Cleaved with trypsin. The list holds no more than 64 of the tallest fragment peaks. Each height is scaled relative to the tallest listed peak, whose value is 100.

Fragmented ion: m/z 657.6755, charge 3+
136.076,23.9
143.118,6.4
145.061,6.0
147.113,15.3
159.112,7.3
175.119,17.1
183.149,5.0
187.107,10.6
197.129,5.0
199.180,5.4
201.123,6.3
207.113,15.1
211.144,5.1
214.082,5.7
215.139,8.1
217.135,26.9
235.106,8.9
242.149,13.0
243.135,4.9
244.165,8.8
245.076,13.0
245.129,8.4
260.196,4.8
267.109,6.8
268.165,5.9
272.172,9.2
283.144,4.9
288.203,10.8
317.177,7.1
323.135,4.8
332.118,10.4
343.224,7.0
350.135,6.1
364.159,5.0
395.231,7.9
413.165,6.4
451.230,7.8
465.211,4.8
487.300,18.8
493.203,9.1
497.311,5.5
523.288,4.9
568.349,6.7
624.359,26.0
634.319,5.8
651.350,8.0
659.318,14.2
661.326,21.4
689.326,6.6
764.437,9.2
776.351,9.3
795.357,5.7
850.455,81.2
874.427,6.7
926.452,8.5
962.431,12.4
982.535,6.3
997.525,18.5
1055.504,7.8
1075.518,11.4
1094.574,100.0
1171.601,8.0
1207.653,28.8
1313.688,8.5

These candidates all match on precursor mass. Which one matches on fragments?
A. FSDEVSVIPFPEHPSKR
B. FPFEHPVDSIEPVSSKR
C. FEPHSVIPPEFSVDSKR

(A)
Matches among the b and y ions: 9 for A, 3 for B and 1 for C.

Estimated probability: 90%
Fragment matches:
- 175.119: y1 +R
- 487.300: y4 +PSK
- 624.359: y5 +H
- 850.455: y7 +PE
- 997.525: y8 +F
- 1094.574: y9 +P
- 1207.653: y10 +I
- 235.106: b2 +FS
- 350.135: b3 +D
- 332.118: b3-H2O
- 207.113: a2
- 159.112: internal-VS-CO
- 183.149: internal-IP-CO
- 187.107: internal-VS
- 211.144: internal-IP
- 217.135: internal-PF-CO
- 245.076: internal-DE
- 245.129: internal-PF
- 267.109: internal-EH
- 364.159: internal-PEH